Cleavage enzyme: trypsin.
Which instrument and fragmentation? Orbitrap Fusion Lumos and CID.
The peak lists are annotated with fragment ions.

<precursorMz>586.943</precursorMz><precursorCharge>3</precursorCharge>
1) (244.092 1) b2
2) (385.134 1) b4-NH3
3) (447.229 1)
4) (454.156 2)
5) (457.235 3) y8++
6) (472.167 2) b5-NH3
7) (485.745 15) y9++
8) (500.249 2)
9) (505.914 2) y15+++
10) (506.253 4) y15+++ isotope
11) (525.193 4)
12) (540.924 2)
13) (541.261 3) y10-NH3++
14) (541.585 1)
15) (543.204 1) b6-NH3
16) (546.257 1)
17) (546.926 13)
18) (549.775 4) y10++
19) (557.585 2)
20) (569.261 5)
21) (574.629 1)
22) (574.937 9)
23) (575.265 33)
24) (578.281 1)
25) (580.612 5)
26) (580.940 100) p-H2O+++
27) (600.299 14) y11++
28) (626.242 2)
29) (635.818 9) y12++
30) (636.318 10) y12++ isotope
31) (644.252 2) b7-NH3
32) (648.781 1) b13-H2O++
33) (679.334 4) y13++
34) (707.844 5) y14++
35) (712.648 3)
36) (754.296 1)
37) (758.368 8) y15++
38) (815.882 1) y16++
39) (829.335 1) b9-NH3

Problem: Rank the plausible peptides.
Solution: QN(deam)TGSATQGPAYHGVNR
Certainty: near certain
Close rivals: nothing close